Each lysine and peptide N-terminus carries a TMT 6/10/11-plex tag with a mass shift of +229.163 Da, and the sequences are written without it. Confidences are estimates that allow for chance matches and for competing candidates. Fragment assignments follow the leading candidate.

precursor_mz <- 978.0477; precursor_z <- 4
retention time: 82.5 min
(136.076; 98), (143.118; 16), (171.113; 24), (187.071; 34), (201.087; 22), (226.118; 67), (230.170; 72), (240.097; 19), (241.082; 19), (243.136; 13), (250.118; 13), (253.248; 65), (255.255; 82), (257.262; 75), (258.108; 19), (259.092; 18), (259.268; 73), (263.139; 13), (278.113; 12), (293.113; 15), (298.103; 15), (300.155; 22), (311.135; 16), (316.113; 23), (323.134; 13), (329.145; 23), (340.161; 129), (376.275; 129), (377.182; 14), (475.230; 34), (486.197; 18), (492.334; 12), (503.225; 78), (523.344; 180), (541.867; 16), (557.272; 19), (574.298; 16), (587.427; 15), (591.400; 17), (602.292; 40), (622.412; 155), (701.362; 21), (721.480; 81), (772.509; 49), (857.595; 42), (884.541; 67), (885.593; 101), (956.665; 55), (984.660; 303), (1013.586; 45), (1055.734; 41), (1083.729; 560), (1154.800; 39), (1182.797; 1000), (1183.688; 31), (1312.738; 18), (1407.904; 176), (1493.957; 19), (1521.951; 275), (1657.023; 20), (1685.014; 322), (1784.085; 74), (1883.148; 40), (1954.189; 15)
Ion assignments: -
Suggested sequence: unassigned

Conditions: Organism: Lathyrus oleraceus subsp. oleraceus. Sample conditions: material: seed protein isolate. enzyme=trypsin. Mass spectrometer used: Q Exactive.